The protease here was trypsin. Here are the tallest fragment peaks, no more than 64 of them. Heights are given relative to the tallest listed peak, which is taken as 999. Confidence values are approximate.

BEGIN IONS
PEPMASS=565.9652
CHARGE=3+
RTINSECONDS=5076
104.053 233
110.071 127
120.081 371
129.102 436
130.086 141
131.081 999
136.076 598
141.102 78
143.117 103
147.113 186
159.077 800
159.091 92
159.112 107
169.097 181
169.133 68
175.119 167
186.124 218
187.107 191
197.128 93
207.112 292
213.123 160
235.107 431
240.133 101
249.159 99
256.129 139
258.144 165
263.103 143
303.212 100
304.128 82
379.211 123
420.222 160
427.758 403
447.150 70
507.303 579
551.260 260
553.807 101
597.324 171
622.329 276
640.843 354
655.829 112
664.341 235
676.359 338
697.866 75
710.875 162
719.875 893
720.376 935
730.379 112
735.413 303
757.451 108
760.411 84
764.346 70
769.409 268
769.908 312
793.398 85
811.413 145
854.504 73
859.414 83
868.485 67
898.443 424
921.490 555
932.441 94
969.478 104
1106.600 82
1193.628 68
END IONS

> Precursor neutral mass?
Taking the proton mass 1.00728 off the m/z and then multiplying by 3 gives 1694.874 Da.

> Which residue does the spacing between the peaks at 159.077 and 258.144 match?
gap=99.067; residue=valine (V); residue mass=99.068

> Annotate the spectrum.
* 147.113 = y1 +K
* 303.212 = y2 +R
* 507.303 = y4 +GF
* 622.329 = y5 +D
* 735.413 = y6 +L
* 921.490 = y7 +W
* 1106.600 = y8 +K[+57.0215]
* 553.807 = y8(2+)
* 1193.628 = y9 +S
* 597.324 = y9(2+)
* 640.843 = y10(2+) +S
* 676.359 = y11(2+) +A
* 719.875 = y12(2+) +S
* 769.409 = y13(2+) +V
* 159.077 = b2 +SA
* 258.144 = b3 +V
* 129.102 = y1-H2O
* 130.086 = y1-NH3
* 710.875 = y12-H2O(2+)
* 760.411 = y13-H2O(2+)
* 240.133 = b3-H2O
* 131.081 = a2
* 159.112 = internal VS-CO
* 169.097 = internal VS-H2O
* 187.107 = internal VS
* 120.081 = imm F
* 159.091 = imm W
* 720.376 = y12(2+) isotope
* 769.908 = y13(2+) isotope

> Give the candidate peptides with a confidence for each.
SAVSASSK[+57.0215]WLDGFRK (good)

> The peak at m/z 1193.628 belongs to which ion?
For m/z 1193.628, the assignment is y9: the last 9 residues (SKWLDGFRK), charge 1+.

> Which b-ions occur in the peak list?
b2 and b3.

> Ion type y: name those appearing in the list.
y1, y2, y4, y5, y6, y7, y8, y9, y10, y11, y12 and y13.

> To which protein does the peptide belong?
Cytochrome b-c1 complex subunit 7 (Uqcrb, Q9D855), residues 5 to 19.